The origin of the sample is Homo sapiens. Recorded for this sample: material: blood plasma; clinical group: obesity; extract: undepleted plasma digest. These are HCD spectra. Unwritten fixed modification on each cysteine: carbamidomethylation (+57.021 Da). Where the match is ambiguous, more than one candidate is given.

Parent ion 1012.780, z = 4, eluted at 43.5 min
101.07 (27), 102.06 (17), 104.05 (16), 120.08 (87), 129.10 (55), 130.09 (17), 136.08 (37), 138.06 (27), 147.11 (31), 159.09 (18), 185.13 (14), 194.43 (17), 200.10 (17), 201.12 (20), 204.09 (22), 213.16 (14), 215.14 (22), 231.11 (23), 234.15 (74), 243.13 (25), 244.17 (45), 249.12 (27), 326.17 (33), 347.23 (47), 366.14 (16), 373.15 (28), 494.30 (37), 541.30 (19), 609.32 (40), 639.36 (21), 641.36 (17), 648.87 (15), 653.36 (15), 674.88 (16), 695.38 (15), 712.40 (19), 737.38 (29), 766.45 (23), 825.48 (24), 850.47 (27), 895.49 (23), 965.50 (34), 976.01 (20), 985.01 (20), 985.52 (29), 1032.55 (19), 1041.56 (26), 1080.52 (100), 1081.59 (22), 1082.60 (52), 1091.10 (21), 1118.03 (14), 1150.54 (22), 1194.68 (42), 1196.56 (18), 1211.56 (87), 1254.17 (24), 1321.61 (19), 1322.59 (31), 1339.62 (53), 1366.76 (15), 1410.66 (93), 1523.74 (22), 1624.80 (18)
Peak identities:
101.07,immonium Q
102.06,immonium E
104.05,immonium M
120.08,immonium F
129.10,y(1)-18
130.09,y(1)-17
147.11,y(1)
185.13,internal-LA
200.10,internal-AQ
201.12,internal-LS
213.16,internal-VI
215.14,internal-IT
234.15,y(2)
243.13,internal-IE
347.23,y(3)
494.30,y(4)
541.30,b(10)^2+
609.32,y(5)
639.36,b(12)-18^2+
653.36,b(6)
674.88,b(13)-18^2+
737.38,y(6)
766.45,b(7)
850.47,y(7)
895.49,b(8)
965.50,y(8)
976.01,b(19)-18^2+
985.01,b(19)^2+
985.52,b(19)^2+ M+1
1032.55,b(20)-18^2+
1041.56,b(20)^2+
1080.52,y(9)
1081.59,b(10)
1082.60,b(10) M+1
1091.10,b(21)^2+
1194.68,b(11)
1211.56,y(10)
1254.17,b(24)-17^2+
1321.61,y(11)-18
1322.59,y(11)-17
1339.62,y(11)
1366.76,b(13)
1410.66,y(12)
1523.74,y(13)
1624.80,y(14)
Putative peptide: PAKLDQIESVITATSANTQLVLETLAQMDDLQDFLSK selected as M+1
Estimated confidence: 90%
Chemical formula: C176H292N44O62S; Calculated monoisotopic mass: 4046.0769 Da; Bonds covered: 23 of 36; Taxon: Homo sapiens; Order taken from the database: P1-Q6, S9-V10, T12-A13, T14-Q19, L22-E23